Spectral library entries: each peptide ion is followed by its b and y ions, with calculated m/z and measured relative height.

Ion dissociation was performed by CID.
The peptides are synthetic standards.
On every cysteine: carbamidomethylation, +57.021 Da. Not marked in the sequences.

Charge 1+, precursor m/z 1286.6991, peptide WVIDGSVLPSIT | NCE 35
[
m=870.472 i=10000 = b8
m=1167.641 i=6699 = b11
m=757.388 i=3999 = b7
m=1054.557 i=1700 = b10
m=530.318 i=1500 = y5
m=658.320 i=900 = b6
m=417.234 i=600 = y4
m=514.266 i=500 = b4
m=571.287 i=500 = b5
m=1001.551 i=500 = y10
m=773.440 i=400 = y8
m=967.525 i=400 = b9
m=399.239 i=300 = b3
m=888.467 i=200 = y9
]

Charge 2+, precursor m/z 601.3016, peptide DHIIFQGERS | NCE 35
[
m=836.426 i=10000 = y7
m=366.177 i=6899 = b3
m=723.342 i=6299 = y6
m=949.510 i=5801 = y8
m=253.093 i=4800 = b2
m=479.261 i=4700 = b4
m=543.788 i=3701 = y9²⁺
m=548.780 i=3401 = b9²⁺
m=448.215 i=2000 = y4
m=576.274 i=1500 = y5
m=754.388 i=1000 = b6
m=626.330 i=900 = b5
m=262.151 i=400 = y2
m=940.452 i=300 = b8
m=391.194 i=200 = y3
m=811.410 i=200 = b7
m=475.259 i=100 = y8²⁺
]

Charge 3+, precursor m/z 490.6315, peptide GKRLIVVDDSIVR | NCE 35
[
m=704.357 i=10000 = y6
m=383.769 i=5801 = b7²⁺
m=441.282 i=4800 = b8²⁺
m=589.330 i=4800 = y5
m=334.234 i=4299 = b6²⁺
m=667.461 i=3999 = b6
m=474.303 i=3899 = y4
m=803.426 i=3601 = y7
m=568.393 i=2500 = b5
m=455.309 i=2100 = b4
m=387.271 i=1700 = y3
m=274.187 i=1200 = y2
m=598.854 i=1100 = b11²⁺
m=402.217 i=900 = y7²⁺
m=542.311 i=900 = b10²⁺
m=766.530 i=900 = b7
m=284.700 i=600 = b5²⁺
m=642.885 i=600 = y11²⁺
m=451.751 i=500 = y8²⁺
m=902.494 i=500 = y8
m=175.119 i=400 = y1
m=498.795 i=400 = b9²⁺
m=648.388 i=400 = b12²⁺
m=228.158 i=300 = b4²⁺
m=342.225 i=300 = b3
m=352.682 i=300 = y6²⁺
m=564.835 i=300 = y10²⁺
m=186.124 i=200 = b2
m=295.169 i=200 = y5²⁺
m=881.557 i=200 = b8
]

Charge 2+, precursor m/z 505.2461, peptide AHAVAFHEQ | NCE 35
[
m=801.389 i=10000 = y7
m=209.103 i=4600 = b2
m=432.212 i=4299 = b8²⁺
m=730.352 i=3799 = y6
m=469.728 i=3601 = y8²⁺
m=631.283 i=2900 = y5
m=280.140 i=2400 = b3
m=413.178 i=1700 = y3
m=734.373 i=1700 = b7
m=379.209 i=1400 = b4
m=863.416 i=1400 = b8
m=450.246 i=1300 = b5
m=560.246 i=1300 = y4
m=597.314 i=900 = b6
m=280.627 i=600 = y4²⁺
m=367.690 i=600 = b7²⁺
m=147.076 i=400 = y1
m=276.119 i=400 = y2
m=401.198 i=300 = y7²⁺
m=225.627 i=200 = b5²⁺
m=365.680 i=100 = y6²⁺
]

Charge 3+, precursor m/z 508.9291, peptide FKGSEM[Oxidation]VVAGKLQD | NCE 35
[
m=631.341 i=10000 = y6
m=483.242 i=6802 = b9²⁺
m=447.723 i=6699 = b8²⁺
m=560.304 i=6001 = y5
m=696.302 i=4700 = b6
m=632.342 i=3401 = b12²⁺
m=398.189 i=2500 = b7²⁺
m=488.760 i=2200 = y9²⁺
m=795.371 i=2000 = b7
m=365.708 i=1500 = y7²⁺
m=730.409 i=1200 = y7
m=316.174 i=1000 = y6²⁺
m=575.800 i=900 = b11²⁺
m=276.171 i=600 = b2
m=415.243 i=600 = y8²⁺
m=375.187 i=500 = y3
m=894.439 i=500 = b8
m=348.655 i=400 = b6²⁺
m=625.308 i=400 = y12²⁺
m=420.224 i=200 = b4
m=549.267 i=200 = b5
m=596.798 i=200 = y11²⁺
m=829.478 i=200 = y8
m=503.282 i=100 = y4
m=689.356 i=100 = y13²⁺
]

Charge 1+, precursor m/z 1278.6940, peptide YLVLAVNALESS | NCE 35
[
m=1173.651 i=10000 = b11
m=1086.619 i=9702 = b10
m=957.577 i=4600 = b9
m=844.493 i=3799 = b8
m=659.413 i=1600 = b6
m=560.344 i=800 = b5
m=773.456 i=600 = b7
m=903.478 i=600 = y9
m=620.289 i=400 = y6
m=719.357 i=300 = y7
m=790.394 i=300 = y8
m=1002.547 i=300 = y10
]

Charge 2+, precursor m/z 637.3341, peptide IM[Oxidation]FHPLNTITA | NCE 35
[
m=592.810 i=10000 = b10²⁺
m=1083.566 i=7402 = b9
m=542.286 i=3101 = b9²⁺
m=485.744 i=2300 = b8²⁺
m=970.482 i=1500 = b8
m=519.277 i=1300 = y5
m=191.103 i=1200 = y2
m=545.254 i=900 = b4
m=869.434 i=800 = b7
m=729.414 i=700 = y7
m=755.391 i=400 = b6
m=580.792 i=300 = y10²⁺
m=1013.541 i=300 = y9
m=304.187 i=200 = y3
m=405.234 i=200 = y4
m=507.274 i=200 = y9²⁺
m=261.127 i=100 = b2
m=866.473 i=100 = y8
]

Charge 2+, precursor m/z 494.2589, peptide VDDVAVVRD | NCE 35
[
m=559.320 i=10000 = y5
m=427.740 i=7798 = b8²⁺
m=389.214 i=5000 = y3
m=429.198 i=4700 = b4
m=773.415 i=3899 = y7
m=488.283 i=3799 = y4
m=599.304 i=3501 = b6
m=290.146 i=2600 = y2
m=330.130 i=2300 = b3
m=698.372 i=2100 = b7
m=215.103 i=1500 = b2
m=658.388 i=1200 = y6
m=854.473 i=900 = b8
m=500.235 i=600 = b5
m=888.442 i=600 = y8
m=329.698 i=400 = y6²⁺
m=387.211 i=400 = y7²⁺
m=444.725 i=200 = y8²⁺
]

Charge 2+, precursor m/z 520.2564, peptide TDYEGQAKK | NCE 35
[
m=412.219 i=10000 = y7²⁺
m=531.325 i=2900 = y5
m=823.431 i=2900 = y7
m=509.188 i=2000 = b4
m=660.367 i=1801 = y6
m=469.733 i=1300 = y8²⁺
m=217.082 i=1200 = b2
m=380.145 i=600 = b3
m=474.303 i=600 = y4
m=765.305 i=600 = b7
m=346.245 i=400 = y3
m=893.400 i=400 = b8
m=275.208 i=200 = y2
m=938.458 i=200 = y8
m=566.209 i=100 = b5
m=694.268 i=100 = b6
]

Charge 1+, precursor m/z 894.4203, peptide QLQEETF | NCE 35
[
m=729.341 i=10000 = b6
m=628.294 i=6772 = b5
m=653.278 i=3010 = y5
m=370.208 i=2258 = b3
m=499.251 i=1398 = b4
m=525.219 i=430 = y4
m=766.362 i=430 = y6
]

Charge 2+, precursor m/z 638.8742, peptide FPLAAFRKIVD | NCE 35
[
m=572.355 i=10000 = b10²⁺
m=522.821 i=5601 = b9²⁺
m=565.340 i=3501 = y10²⁺
m=630.393 i=3101 = y5
m=919.536 i=2300 = y8
m=848.499 i=1899 = y7
m=516.814 i=1700 = y9²⁺
m=1032.620 i=1700 = y9
m=777.462 i=1400 = y6
m=931.551 i=1100 = b8
m=429.250 i=800 = b4
m=500.287 i=800 = b5
m=803.456 i=800 = b7
m=358.213 i=700 = b3
m=245.128 i=600 = b2
m=1044.635 i=600 = b9
m=233.113 i=500 = y2
m=460.272 i=500 = y8²⁺
m=466.279 i=500 = b8²⁺
m=474.292 i=400 = y4
m=315.700 i=300 = y5²⁺
m=389.235 i=200 = y6²⁺
m=424.753 i=200 = y7²⁺
m=647.355 i=200 = b6
m=1129.673 i=200 = y10
]

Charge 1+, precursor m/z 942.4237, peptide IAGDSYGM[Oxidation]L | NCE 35
[
m=829.340 i=10000 = y8
m=758.303 i=9399 = y7
m=811.329 i=9199 = b8
m=607.272 i=4099 = b6
m=586.254 i=3401 = y5
m=664.294 i=2700 = b7
m=499.222 i=2400 = y4
m=701.281 i=1000 = y6
m=336.159 i=900 = y3
m=357.177 i=900 = b4
m=279.137 i=300 = y2
]